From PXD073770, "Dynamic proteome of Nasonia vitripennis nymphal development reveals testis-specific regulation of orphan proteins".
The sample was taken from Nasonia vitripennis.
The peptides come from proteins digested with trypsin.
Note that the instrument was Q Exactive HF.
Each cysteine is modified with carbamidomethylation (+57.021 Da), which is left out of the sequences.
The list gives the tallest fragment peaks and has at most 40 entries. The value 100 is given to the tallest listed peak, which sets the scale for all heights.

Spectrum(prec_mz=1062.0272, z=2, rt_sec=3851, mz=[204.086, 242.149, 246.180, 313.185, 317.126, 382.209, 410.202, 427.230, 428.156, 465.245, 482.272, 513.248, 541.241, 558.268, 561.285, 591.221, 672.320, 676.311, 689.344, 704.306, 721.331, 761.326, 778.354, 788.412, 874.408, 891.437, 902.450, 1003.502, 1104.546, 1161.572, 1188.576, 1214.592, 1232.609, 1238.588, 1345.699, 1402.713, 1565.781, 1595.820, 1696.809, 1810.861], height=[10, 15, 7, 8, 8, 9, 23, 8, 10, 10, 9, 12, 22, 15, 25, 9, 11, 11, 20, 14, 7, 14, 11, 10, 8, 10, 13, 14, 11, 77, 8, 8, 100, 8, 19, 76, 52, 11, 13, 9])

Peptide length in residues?
21 residues in total.

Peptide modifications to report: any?
No, there is none to report.

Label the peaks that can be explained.
242.15 b(3) | 246.18 y(2) | 313.19 b(4) | 317.13 ANM internal | 410.20 b(5)-NH3 | 427.23 b(5) | 541.24 b(6)-NH3 | 558.27 b(6) | 561.29 y(5) | 672.32 y(6)-NH3 | 689.34 y(6) | 704.31 b(7)-NH3 | 721.33 b(7) | 761.33 b(8)-NH3 | 778.35 b(8) | 788.41 y(7) | 874.41 b(9)-NH3 | 891.44 b(9) | 902.45 y(8) | 1003.50 y(9) | 1104.55 y(10) | 1161.57 y(11) | 1214.59 y(12)-H2O | 1232.61 y(12) | 1345.70 y(13) | 1402.71 y(14) | 1565.78 y(15) | 1696.81 y(16) | 1810.86 y(17)

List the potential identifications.
AGIANMYGIAGTTNVQGEEVK
Probability correct: 0.99